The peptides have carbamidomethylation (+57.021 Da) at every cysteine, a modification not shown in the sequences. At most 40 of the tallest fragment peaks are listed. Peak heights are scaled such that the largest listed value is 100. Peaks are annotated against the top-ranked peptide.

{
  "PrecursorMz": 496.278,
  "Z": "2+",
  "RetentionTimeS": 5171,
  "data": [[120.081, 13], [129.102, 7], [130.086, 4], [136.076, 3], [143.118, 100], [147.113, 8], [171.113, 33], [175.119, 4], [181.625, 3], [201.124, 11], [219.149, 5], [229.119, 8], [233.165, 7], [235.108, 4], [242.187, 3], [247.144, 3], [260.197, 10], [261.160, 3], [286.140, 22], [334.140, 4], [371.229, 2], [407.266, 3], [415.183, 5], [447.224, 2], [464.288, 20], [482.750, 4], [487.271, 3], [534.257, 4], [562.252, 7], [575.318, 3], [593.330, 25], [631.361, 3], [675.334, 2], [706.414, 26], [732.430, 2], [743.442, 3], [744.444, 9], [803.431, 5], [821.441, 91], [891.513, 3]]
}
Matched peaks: a2 at 143.118, y7 at 821.441, b2 at 171.113, y6 at 706.414, y5 at 593.330, b3 at 286.140, y4 at 464.288, imm F at 120.081, internal LD-CO at 201.124, y2 at 260.197, y1 at 147.113, internal LD at 229.119, y1-H2O at 129.102, internal FL-CO at 233.165, internal DLEG at 415.183, y7-H2O at 803.431, internal EGF at 334.140, y1-NH3 at 130.086, prec-H2O(2+) at 487.271, y5-H2O at 575.318, y3 at 407.266, y2-H2O at 242.187, internal FL at 261.160, internal LEGF at 447.224
Rank 1: GLDLEGFLK
Probability: 99%
Close rivals: none in contention
Calculated monoisotopic mass: 990.5386 Da
Share of listed intensity explained: 87%
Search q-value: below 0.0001
Protein: Aspartate aminotransferase (Got1, G3GZZ0)
Species: Cricetulus griseus
Order taken from the database: G1-L2

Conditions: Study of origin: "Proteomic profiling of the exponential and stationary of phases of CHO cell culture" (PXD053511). The sample was obtained from Cricetulus griseus. Sample conditions: strain: CHO-K1GS (non-antibody producing); material: cell pellet; medium: CD FortiCHO with 4 mM L-glutamine; treatment: cycloheximide before harvest; dose: 100 µg/ml for 5 min; time: 96 h (exponential phase). The protein sample was treated with trypsin for digestion. Which instrument and fragmentation? Orbitrap Eclipse and HCD.